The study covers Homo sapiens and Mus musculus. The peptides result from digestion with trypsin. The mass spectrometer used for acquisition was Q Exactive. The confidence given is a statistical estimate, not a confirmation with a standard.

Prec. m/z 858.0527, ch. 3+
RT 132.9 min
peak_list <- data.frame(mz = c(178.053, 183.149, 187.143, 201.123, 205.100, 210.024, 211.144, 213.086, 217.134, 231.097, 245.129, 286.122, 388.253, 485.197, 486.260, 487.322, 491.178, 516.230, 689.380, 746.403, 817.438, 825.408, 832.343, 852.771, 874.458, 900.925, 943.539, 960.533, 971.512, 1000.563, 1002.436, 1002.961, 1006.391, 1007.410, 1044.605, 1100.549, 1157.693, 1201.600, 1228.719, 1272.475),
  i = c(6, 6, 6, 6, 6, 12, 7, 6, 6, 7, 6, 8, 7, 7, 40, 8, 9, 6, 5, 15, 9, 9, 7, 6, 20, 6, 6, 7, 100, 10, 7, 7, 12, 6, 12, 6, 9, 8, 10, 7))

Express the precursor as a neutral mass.
2571.136 Da, i.e. (m/z − 1.00728) × 3.

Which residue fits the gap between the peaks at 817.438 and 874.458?
Subtraction gives 57.020, which matches the residue mass of glycine (G) (57.021).

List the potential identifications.
MTEEPLMCAYCVTEPGAGSDVAGIK
Chance of being right: 0.99

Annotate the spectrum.
- PL-CO internal, 183.15
- VT internal, 201.12
- a2, 205.10
- PL internal, 211.14
- TE-H2O internal, 213.09
- LM-CO internal, 217.13
- TE internal, 231.10
- LM internal, 245.13
- y4, 388.25
- PGAGSD internal, 485.20
- y11 2+, 486.26
- y5, 487.32
- b4, 491.18
- PLMCA internal, 516.23
- y7, 689.38
- y8, 746.40
- y9, 817.44
- y10, 874.46
- y11, 971.51
- b9, 1006.39
- y12, 1100.55
- y13, 1201.60
- b11, 1272.48